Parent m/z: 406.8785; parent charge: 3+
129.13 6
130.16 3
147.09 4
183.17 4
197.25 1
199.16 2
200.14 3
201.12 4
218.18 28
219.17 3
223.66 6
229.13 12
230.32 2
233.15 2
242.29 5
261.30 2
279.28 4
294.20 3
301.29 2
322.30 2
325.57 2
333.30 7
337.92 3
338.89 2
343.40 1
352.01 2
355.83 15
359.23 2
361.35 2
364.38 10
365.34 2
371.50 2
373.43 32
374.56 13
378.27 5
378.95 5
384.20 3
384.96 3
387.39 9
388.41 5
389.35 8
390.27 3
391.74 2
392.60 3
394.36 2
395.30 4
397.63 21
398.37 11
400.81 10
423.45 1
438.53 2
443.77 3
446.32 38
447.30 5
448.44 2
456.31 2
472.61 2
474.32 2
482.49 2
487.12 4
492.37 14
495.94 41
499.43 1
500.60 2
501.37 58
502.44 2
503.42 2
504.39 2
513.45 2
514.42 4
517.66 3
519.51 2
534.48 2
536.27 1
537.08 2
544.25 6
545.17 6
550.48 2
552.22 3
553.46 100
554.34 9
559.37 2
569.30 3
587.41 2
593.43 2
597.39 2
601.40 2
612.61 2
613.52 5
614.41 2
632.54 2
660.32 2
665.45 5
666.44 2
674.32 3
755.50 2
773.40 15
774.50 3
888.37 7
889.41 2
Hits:
1. IDDKDSVIDAK (secure)
Mods: none
Elemental formula: C51H87N13O21
Monoisotopic mass: 1217.6139 Da
Share of listed intensity explained: 52%
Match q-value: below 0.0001
Order not shown by the fragments: D3-D5
Fragment annotation: 129.13 y1-H2O, 147.09 y1, 200.14 y2-H2O, 218.18 y2, 229.13 b2, 294.20 b5++, 387.39 b7++, 400.81 prec-H2O+++, 443.77 b8++, 446.32 y4, 447.30 y4 iso1, 492.37 b9-H2O++, 495.94 y9++, 501.37 b9++, 553.46 y10++, 569.30 b5-H2O, 674.32 b6, 773.40 b7, 774.50 b7 iso1

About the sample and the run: Species in the dataset: Bathymodiolus thermophilus and Bathymodiolus azoricus. Conditions of this sample: material: gill tissue. Proteolytic enzyme: trypsin. Fragment masses are of low resolution, good to about 0.5 m/z.